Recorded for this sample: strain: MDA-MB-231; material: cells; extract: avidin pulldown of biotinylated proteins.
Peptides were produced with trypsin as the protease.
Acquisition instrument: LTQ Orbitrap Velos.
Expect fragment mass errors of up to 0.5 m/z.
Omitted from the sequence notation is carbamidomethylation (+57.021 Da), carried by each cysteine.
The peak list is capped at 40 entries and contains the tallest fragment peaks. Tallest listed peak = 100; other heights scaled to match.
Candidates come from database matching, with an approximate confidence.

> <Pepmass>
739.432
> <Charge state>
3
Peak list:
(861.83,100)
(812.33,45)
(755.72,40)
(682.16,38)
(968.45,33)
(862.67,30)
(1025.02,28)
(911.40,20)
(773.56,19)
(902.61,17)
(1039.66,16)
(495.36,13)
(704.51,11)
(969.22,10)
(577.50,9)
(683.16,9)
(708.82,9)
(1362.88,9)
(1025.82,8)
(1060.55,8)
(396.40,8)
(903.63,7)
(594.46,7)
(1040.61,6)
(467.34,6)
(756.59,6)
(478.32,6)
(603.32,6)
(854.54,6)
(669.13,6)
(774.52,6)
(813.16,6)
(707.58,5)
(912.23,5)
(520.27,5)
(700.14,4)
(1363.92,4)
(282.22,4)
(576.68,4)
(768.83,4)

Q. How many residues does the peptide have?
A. The peptide has 20 residues.

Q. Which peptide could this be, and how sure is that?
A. PALNVVIFPLLHEGLTDVIR
Estimated probability: 99%

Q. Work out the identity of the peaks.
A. y15^2+ = 861.83 | y14^2+ = 812.33 | y13^2+ = 755.72 | y12^2+ = 682.16 | y17^2+ = 968.45 | y18^2+ = 1025.02 | y16^2+ = 911.40 | y7 = 773.56 | y8 = 902.61 | y9 = 1039.66 | b5 = 495.36 | y12 = 1362.88 | y19^2+ = 1060.55 | b4 = 396.40 | y8 13C = 903.63 | b6 = 594.46 | y9 13C = 1040.61 | a5 = 467.34 | b5-NH3 = 478.32 | y5 = 603.32 | b8 = 854.54 | y7 13C = 774.52 | b7 = 707.58 | y9^2+ = 520.27 | y12 13C = 1363.92 | b3 = 282.22